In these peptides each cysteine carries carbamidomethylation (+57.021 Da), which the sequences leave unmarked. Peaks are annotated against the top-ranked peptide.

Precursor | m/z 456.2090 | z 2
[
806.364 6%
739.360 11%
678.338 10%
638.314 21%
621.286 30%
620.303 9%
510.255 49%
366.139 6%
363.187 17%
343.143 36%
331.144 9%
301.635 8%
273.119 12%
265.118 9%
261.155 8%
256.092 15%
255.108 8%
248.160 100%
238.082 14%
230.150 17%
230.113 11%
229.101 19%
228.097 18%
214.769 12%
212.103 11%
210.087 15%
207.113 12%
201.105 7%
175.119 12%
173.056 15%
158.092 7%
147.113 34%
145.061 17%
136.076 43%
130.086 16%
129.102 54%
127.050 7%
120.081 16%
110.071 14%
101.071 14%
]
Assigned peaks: y1 (147.11), y2 (248.16), y3 (363.19), y4 (510.26), y5 (638.31), y6 (739.36), b2 (173.06), y1-H2O (129.10), y1-NH3 (130.09), y2-H2O (230.15), y5-H2O (620.30), y5-NH3 (621.29), b3-H2O (256.09), a2 (145.06), internal TQ-H2O (212.10), internal TQ (230.11), imm(Q) (101.07), imm(F) (120.08)
Candidates, best first:
- DGTQFDTK - near certain
Modified residues: none; Formula: C38H58N10O16; Theoretical neutral mass: 910.4032 Da; Error: +0.2 ppm; Share of listed intensity explained: 61%; Backbone bonds with an ion: 6 of 7; Neutral mass: 910.403 Da; Residues the ladder does not order: D1-G2

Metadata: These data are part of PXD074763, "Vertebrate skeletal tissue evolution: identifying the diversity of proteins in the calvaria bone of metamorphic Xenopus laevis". Species: Xenopus laevis. Conditions of this sample: material: calvaria bone (frontoparietal); time: stage NF60 (metamorphic tadpole). Proteins were cut into peptides with trypsin. Instrument and fragmentation method: Q Exactive HF-X, HCD.